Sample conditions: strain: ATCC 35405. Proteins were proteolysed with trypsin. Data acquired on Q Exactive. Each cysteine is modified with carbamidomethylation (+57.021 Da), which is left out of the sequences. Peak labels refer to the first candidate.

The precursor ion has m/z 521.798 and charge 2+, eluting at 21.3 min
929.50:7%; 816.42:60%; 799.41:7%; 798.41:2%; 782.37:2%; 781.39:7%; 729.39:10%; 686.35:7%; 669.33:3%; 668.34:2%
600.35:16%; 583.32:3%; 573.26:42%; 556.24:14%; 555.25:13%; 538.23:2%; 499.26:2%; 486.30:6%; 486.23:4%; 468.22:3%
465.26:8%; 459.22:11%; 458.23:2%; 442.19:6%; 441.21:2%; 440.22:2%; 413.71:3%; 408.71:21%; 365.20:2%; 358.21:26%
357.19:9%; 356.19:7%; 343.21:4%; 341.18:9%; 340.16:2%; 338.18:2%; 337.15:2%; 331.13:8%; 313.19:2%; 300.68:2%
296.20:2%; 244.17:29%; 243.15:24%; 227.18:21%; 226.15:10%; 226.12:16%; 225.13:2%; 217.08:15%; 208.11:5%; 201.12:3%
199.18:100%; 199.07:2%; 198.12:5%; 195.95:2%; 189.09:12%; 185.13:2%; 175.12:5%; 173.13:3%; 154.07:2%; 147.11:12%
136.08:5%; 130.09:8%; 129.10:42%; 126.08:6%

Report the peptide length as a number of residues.
9 residues long.

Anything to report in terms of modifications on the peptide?
No modification to report.

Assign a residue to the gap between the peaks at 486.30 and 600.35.
The step is 114.05; asparagine (N) has residue mass 114.04 and matches it.

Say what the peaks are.
129.10 -> y1-H2O; 130.09 -> y1-NH3; 147.11 -> y1; 173.13 -> int LS-CO; 189.09 -> int SE-CO; 199.07 -> int SE-H2O; 199.18 -> a2; 201.12 -> int LS; 217.08 -> int SE; 226.15 -> y2-H2O; 227.18 -> b2; 243.15 -> int NK; 244.17 -> y2; 296.20 -> b3-H2O; 300.68 -> y5²⁺; 331.13 -> int SEN; 341.18 -> y3-NH3; 356.19 -> y6-H2O²⁺; 357.19 -> int NKN; 358.21 -> y3; 365.20 -> y6²⁺; 408.71 -> y7²⁺; 459.22 -> int SENK; 465.26 -> y8²⁺; 486.23 -> int ENKN; 486.30 -> y4; 583.32 -> y5-NH3; 600.35 -> y5; 729.39 -> y6; 798.41 -> y7-H2O; 816.42 -> y7; 929.50 -> y8

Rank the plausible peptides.
LLSENKNPK (confident)

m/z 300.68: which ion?
m/z 300.68 is labelled y5²⁺, which refers to the last 5 residues (NKNPK), charge 2+.

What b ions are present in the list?
b2.

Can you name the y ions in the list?
y1, y2, y3, y4, y5, y6, y7 and y8.